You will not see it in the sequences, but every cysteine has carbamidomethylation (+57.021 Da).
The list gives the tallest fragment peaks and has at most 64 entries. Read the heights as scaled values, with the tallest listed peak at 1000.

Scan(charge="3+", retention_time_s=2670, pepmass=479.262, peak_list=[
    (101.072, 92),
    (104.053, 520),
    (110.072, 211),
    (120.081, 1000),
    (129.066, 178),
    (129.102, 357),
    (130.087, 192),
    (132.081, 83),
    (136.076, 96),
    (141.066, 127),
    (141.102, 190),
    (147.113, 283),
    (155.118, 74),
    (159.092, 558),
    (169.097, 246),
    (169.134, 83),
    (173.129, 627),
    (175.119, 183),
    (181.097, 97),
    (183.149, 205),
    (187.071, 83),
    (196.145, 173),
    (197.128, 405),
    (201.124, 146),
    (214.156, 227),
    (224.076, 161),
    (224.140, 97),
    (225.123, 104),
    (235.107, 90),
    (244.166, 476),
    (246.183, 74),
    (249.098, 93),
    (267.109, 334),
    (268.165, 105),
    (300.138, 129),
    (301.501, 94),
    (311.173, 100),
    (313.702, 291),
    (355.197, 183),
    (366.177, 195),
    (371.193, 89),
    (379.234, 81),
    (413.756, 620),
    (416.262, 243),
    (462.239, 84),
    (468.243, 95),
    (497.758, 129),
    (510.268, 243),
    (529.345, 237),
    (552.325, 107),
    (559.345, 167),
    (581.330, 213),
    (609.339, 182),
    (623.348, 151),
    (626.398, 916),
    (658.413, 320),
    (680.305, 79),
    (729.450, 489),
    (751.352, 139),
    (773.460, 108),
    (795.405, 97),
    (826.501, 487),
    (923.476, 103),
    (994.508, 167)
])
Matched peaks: 147.113 = y1 +K; 244.166 = y2 +P; 510.268 = y4 +HE; 609.339 = y5 +V; 795.405 = y6 +W; 923.476 = y8 +GA; 462.239 = y8(2+); 994.508 = y9 +A; 497.758 = y9(2+); 129.102 = y1-18; 130.087 = y1-17; 355.197 = y3-18; 224.140 = b2-18; 225.123 = b2-17; 311.173 = b3-18; 623.348 = b7-18; 101.072 = a1; 214.156 = a2; 366.177 = int. VHE; 110.072 = Imm-H; 159.092 = Imm-W
Suggested sequence: QLSIAGAWVHEPK
Confidence: 0.99
Modified residues: none
Chemical formula: C66H102N18O18
Theoretical neutral mass: 1434.7619 Da
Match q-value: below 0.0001
Precursor neutral mass: 1434.764 Da
Order taken from the database: Q1-I4, G6-A7, H10-E11
Probably co-isolated: MPAVAELVK [z=2] - 246.183 = y2; 300.138 = b3; 559.345 = y5; 658.413 = y6; 729.450 = y7; 826.501 = y8

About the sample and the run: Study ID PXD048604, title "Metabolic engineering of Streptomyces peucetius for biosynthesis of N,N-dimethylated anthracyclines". This one is from Streptomyces peucetius subsp. caesius. Digestion protease: trypsin. Instrument = Q Exactive HF; fragmentation = HCD.